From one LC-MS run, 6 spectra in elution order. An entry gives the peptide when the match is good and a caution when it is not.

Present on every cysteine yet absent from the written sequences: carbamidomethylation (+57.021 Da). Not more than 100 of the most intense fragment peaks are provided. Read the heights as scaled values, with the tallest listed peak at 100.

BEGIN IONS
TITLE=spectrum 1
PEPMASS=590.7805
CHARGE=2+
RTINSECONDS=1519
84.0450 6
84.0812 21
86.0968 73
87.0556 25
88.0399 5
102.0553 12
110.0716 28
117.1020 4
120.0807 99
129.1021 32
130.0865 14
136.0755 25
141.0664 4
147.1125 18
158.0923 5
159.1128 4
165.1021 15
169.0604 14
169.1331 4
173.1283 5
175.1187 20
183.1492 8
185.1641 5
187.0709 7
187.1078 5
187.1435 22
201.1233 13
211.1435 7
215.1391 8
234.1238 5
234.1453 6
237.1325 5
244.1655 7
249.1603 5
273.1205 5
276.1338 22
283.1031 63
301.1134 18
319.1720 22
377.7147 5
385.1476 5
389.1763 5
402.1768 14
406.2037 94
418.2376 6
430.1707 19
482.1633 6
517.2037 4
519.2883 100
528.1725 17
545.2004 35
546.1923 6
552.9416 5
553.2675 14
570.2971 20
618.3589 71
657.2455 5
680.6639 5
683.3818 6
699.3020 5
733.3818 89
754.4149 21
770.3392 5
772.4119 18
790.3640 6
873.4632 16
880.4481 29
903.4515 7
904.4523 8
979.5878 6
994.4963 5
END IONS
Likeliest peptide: EGNFDVISGSR (0.90)
Mods: none
Error: -4.7 ppm
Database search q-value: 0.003
Explained peaks: 84.0450 = imm(E-18), 86.0968 = imm(L/I), 87.0556 = imm(N), 88.0399 = imm(D), 102.0553 = a1, 120.0807 = imm(F), 158.0923 = y1-17, 169.0604 = b2-18, 173.1283 = IS-28 internal, 175.1187 = y1, 187.0709 = b2, 201.1233 = IS internal, 273.1205 = a3, 283.1031 = b3-18, 301.1134 = b3, 319.1720 = y3, 389.1763 = y4-17, 406.2037 = y4, 430.1707 = b4-18, 519.2883 = y5, 545.2004 = b5-18, 618.3589 = y6, 733.3818 = y7, 880.4481 = y8, 994.4963 = y9

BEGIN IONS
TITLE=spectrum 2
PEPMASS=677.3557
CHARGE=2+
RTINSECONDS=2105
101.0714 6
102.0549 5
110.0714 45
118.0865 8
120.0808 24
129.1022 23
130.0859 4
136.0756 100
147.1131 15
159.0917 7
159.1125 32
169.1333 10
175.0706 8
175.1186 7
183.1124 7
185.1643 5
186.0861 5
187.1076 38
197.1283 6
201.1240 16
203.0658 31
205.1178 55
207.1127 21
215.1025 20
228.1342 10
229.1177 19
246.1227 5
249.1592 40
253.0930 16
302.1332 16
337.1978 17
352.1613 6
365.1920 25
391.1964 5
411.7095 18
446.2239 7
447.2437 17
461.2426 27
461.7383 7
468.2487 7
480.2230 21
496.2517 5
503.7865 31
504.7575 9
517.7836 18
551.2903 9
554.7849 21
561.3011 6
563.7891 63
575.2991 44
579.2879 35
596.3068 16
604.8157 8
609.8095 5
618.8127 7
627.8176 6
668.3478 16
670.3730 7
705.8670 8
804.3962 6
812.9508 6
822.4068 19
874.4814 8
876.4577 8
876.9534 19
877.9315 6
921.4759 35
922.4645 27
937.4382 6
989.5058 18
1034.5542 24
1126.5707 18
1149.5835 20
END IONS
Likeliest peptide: unidentified

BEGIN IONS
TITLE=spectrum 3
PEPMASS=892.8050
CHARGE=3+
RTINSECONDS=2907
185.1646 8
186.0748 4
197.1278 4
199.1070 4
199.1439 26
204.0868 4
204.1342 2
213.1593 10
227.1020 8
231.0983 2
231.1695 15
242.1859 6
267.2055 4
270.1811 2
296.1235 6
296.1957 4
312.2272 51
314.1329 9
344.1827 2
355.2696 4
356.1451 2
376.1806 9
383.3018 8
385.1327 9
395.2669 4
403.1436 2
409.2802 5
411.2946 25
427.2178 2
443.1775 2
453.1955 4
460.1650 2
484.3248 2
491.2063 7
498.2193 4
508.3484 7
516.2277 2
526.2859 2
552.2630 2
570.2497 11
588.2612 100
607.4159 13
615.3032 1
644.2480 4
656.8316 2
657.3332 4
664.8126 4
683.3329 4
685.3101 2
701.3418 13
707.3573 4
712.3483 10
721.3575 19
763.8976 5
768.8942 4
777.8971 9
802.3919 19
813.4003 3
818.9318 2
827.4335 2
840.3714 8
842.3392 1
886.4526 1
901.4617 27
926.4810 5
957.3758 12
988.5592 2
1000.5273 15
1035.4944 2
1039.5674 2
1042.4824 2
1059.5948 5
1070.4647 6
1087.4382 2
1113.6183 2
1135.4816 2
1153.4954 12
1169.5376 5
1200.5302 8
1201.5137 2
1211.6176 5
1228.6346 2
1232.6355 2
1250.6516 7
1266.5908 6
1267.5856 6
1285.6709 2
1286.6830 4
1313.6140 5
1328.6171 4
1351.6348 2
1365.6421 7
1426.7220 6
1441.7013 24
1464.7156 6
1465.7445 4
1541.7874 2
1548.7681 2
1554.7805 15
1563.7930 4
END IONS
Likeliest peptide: none found

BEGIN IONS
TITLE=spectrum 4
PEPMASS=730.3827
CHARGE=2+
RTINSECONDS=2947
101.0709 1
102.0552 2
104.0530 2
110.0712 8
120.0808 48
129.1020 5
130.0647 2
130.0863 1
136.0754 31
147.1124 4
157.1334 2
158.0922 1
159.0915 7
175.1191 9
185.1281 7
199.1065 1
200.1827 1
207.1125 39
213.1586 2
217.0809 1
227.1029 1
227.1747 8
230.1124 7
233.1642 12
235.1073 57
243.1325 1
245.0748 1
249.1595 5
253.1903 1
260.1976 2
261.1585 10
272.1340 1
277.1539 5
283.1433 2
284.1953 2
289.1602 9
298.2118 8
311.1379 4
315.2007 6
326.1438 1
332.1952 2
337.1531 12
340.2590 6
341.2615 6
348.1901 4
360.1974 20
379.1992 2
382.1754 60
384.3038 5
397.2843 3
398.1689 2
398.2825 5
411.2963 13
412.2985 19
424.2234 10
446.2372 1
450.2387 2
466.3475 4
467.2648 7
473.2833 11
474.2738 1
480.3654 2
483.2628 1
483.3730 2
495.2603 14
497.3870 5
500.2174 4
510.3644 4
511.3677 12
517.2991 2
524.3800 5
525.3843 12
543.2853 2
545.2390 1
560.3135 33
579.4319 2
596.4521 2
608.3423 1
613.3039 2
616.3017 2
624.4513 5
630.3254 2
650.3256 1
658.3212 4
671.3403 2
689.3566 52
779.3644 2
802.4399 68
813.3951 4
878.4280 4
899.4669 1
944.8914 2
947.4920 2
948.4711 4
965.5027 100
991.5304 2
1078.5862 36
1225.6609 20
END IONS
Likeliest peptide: AYFLFLESLSNR (0.55)
Explained peaks: 102.0552 = imm(E), 120.0808 = imm(F), 136.0754 = imm(Y), 158.0922 = y1-17, 175.1191 = y1, 207.1125 = a2, 217.0809 = ES internal, 233.1642 = FL-28 internal, 235.1073 = b2, 243.1325 = LE internal, 261.1585 = FL internal, 272.1340 = y2-17, 283.1433 = YF-28 internal, 289.1602 = y2, 311.1379 = YF internal, 382.1754 = b3, 424.2234 = YFL internal, 467.2648 = a4, 483.2628 = y8^2+, 495.2603 = b4, 947.4920 = y8-18, 948.4711 = y8-17, 965.5027 = y8, 1078.5862 = y9, 1225.6609 = y10

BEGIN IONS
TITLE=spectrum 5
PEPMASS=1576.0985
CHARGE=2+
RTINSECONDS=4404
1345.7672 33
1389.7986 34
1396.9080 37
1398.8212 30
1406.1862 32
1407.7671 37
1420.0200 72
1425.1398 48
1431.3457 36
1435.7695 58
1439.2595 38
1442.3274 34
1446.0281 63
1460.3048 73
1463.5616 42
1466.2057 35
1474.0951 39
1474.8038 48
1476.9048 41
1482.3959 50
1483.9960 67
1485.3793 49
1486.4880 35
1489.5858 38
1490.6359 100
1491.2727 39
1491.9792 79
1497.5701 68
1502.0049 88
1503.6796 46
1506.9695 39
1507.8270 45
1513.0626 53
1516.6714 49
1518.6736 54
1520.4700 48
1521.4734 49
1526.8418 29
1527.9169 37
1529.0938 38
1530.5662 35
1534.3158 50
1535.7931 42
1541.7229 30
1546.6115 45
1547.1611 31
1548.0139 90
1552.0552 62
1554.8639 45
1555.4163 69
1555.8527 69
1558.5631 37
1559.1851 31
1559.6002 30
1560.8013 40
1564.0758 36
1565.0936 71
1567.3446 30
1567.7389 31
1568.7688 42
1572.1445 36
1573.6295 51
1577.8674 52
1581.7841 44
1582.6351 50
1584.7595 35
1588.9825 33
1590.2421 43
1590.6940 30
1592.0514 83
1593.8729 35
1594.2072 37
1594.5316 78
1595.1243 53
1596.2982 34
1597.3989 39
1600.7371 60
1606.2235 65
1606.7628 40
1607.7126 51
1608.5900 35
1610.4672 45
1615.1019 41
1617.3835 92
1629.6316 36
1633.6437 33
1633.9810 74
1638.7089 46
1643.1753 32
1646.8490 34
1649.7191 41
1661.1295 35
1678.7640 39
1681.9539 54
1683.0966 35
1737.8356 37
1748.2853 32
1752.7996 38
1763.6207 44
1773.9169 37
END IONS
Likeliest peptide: no reliable match

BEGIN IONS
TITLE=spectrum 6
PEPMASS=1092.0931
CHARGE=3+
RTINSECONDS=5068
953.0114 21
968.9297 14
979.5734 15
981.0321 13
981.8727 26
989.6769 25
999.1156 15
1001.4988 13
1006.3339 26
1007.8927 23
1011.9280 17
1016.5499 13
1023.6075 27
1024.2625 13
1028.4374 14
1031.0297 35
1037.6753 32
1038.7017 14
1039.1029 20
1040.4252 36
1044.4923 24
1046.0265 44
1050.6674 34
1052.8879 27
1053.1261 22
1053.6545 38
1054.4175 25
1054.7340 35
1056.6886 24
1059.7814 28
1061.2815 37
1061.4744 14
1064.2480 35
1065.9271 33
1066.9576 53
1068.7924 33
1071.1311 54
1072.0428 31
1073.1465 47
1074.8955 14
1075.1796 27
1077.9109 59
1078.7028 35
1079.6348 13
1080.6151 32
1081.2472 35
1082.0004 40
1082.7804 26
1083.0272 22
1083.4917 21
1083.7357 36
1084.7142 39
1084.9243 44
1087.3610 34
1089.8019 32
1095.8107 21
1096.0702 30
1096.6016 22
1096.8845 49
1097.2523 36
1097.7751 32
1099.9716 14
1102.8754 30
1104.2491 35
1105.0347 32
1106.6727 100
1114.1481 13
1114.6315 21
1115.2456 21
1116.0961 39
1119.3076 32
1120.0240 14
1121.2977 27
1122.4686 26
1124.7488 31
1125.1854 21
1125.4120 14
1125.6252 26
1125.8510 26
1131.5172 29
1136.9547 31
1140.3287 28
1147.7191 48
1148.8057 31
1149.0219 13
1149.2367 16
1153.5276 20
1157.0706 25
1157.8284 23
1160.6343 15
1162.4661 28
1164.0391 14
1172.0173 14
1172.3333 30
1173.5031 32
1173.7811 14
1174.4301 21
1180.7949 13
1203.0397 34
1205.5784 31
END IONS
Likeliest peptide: none found

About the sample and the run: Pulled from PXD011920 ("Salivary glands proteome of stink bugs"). The sample: material: salivary glands (mature females); extract: soluble protein, trypsin digest. Proteins were digested with trypsin. The mass spectrometer was Q Exactive Plus.